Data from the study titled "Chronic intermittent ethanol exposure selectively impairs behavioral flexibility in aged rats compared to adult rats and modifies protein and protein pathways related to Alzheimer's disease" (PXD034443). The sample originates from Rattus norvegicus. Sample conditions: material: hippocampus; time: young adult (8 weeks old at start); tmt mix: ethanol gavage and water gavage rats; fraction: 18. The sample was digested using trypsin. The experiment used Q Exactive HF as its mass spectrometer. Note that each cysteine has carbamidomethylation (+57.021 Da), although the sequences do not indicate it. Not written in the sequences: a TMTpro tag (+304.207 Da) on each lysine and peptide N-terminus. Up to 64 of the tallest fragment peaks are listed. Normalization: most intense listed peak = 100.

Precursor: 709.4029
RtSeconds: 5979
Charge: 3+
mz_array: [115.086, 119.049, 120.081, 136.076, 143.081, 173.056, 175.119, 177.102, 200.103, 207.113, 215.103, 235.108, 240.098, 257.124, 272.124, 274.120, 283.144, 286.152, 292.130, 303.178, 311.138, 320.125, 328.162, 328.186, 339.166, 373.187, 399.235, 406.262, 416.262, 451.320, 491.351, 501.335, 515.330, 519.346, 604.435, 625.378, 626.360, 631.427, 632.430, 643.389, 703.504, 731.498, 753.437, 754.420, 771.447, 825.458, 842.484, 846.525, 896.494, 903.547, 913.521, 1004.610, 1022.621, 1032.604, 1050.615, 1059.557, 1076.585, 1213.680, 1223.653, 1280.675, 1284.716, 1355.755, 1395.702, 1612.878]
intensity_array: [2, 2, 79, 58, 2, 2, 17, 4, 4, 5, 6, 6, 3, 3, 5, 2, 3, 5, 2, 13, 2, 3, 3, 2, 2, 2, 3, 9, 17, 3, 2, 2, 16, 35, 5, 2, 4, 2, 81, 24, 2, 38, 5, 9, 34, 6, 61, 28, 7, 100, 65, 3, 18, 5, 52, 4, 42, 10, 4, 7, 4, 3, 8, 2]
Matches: {"TLLVDGFYAAQQVLQR": "firm, 99%"}
Bond coverage: 15 of 15 | Stretches of unproven order: none
Assigned peaks:
175.119 → y1
303.178 → y2
416.262 → y3
515.330 → y4
643.389 → y5
771.447 → y6
842.484 → y7
913.521 → y8
1076.585 → y9
1223.653 → y10
1280.675 → y11
1395.702 → y12
406.262 → b1
519.346 → b2
632.430 → b3
731.498 → b4
846.525 → b5
903.547 → b6
1050.615 → b7
1213.680 → b8
1284.716 → b9
1355.755 → b10
286.152 → y2-NH3
399.235 → y3-NH3
626.360 → y5-NH3
754.420 → y6-NH3
825.458 → y7-NH3
896.494 → y8-NH3
1059.557 → y9-NH3
501.335 → b2-H2O
1032.604 → b7-H2O
491.351 → a2
604.435 → a3
703.504 → a4
1022.621 → a7
115.086 → int. AA-CO
143.081 → int. AA
173.056 → int. DG
200.103 → int. AQ
207.113 → int. YA-CO
215.103 → int. VD
235.108 → int. YA
257.124 → int. QQ
272.124 → int. VDG
283.144 → int. FY-CO
311.138 → int. FY
320.125 → int. DGF
328.162 → int. AQQ
328.186 → int. LVD
120.081 → immonium F
136.076 → immonium Y